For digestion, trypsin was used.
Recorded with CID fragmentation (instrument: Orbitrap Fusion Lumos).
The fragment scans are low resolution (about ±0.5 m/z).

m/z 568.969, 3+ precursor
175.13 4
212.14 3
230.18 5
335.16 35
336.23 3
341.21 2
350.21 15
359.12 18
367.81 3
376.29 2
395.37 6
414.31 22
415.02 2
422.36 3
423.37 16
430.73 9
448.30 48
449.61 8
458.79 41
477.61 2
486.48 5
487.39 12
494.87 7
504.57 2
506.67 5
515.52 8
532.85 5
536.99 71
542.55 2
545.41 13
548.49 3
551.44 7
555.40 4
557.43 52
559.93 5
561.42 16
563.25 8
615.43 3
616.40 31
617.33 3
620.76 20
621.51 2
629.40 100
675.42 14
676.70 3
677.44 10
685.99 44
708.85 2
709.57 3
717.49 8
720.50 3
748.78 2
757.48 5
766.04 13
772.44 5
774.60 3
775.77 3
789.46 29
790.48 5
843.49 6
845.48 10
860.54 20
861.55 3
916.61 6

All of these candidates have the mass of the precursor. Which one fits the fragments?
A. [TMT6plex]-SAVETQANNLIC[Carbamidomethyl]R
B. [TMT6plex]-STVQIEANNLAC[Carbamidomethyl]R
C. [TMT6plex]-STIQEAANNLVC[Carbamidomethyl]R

The answer is A. How many b and y ions match? 16 for A, 2 for B and 5 for C.

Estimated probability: 99%
Assigned peaks: 629.40 (b10^2), 448.30 (y3), 685.99 (b11^2), 458.79 (b7^2), 335.16 (y2), 616.40 (b4), 789.46 (y6), 414.31 (b6-H2O^2), 860.54 (y7), 423.37 (b6^2), 561.42 (y4), 675.42 (y5), 545.41 (y9^2), 766.04 (b12^2), 487.39 (b3), 845.48 (b6), 430.73 (y7^2), 717.49 (b5), 563.25 (precursor-H2O^3), 494.87 (y8^2), 916.61 (b7), 843.49 (y7-NH3), 395.37 (y6^2), 772.44 (y6-NH3), 790.48 (y6 13C), 175.13 (y1), 617.33 (b4 13C), 861.55 (y7 13C)